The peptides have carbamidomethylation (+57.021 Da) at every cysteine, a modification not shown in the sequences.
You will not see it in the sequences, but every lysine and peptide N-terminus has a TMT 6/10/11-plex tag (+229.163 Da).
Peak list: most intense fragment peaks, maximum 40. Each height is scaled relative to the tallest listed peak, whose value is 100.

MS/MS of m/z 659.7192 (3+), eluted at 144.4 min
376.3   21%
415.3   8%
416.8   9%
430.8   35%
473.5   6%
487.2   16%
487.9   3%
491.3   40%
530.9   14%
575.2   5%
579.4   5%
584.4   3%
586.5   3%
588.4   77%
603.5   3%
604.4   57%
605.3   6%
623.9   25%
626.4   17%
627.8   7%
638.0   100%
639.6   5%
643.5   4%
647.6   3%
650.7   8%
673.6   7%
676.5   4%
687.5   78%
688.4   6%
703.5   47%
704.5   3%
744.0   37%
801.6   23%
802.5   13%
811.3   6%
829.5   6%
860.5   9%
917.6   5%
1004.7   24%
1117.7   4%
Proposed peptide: PEGLPHISDVVLDK
Certainty: 99%
Formula: C84[13C]8H151N19[15N]2O26; Calculated mass: 1976.1348 Da; Precursor mass error: +0.5 ppm; Cleavages seen: 9 of 13; Protein match: Eukaryotic translation initiation factor 4 gamma 1 (EIF4G1, Q04637); Protein's organism: Homo sapiens; Measured neutral mass: 1976.136 Da; Residues the ladder does not order: P1-L4, P5-H6
Assignments:
y1: 376.3
y2: 491.3
y3: 604.4
y4: 703.5
y5: 802.5
y6: 917.6
y7: 1004.7
y8: 1117.7
y10^2+: 676.5
b4: 626.4
b6: 860.5
b6^2+: 430.8
b7^2+: 487.2
b8^2+: 530.9
b9^2+: 588.4
b10^2+: 638.0
b11^2+: 687.5
b12^2+: 744.0
b13^2+: 801.6
y3-H2O: 586.5
b9-H2O^2+: 579.4
y3 13C: 605.3
y4 13C: 704.5

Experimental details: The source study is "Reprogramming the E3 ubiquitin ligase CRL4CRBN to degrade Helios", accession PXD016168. Sample origin: Homo sapiens. The sample: run type: fraction series; strain: Jurkat; material: cells; health: T-cell acute lymphoblastic leukemia cell line; time: 4 hours; tmt channels: vehicle (DMSO) x3, ALV1 1 µM, ALV2 1 µM; fraction: 24. The digestion used trypsin. Peptides were fragmented with CID and the spectra were recorded on Orbitrap Fusion Lumos. Fragment m/z values are accurate only to about 0.5.